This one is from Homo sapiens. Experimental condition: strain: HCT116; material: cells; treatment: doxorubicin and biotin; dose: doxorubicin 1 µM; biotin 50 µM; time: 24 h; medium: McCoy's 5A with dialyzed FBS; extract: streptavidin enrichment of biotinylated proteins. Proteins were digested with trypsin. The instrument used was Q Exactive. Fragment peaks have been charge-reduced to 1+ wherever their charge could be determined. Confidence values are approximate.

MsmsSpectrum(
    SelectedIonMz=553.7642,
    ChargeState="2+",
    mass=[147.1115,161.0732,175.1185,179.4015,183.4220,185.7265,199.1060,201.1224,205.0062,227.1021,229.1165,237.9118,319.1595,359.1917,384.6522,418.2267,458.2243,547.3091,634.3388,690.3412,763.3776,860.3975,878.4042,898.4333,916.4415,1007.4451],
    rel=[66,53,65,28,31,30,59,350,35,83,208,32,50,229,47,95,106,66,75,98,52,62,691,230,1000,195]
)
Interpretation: VEDESTGLEK - 0.99
Modifications: none; Elemental formula: C45H75N11O21; Theoretical neutral mass: 1105.5139 Da; Bond coverage: 6 of 9; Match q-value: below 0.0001; Organism: Homo sapiens; Measured neutral mass: 1105.514 Da; Specificity: one end was not made by the enzyme
Fragment ions: 147.1115 y1, 201.1224 a2, 229.1165 b2, 359.1917 int. STGL, 547.3091 y5, 634.3388 y6, 763.3776 y7, 860.3975 y8-18, 878.4042 y8, 1007.4451 y9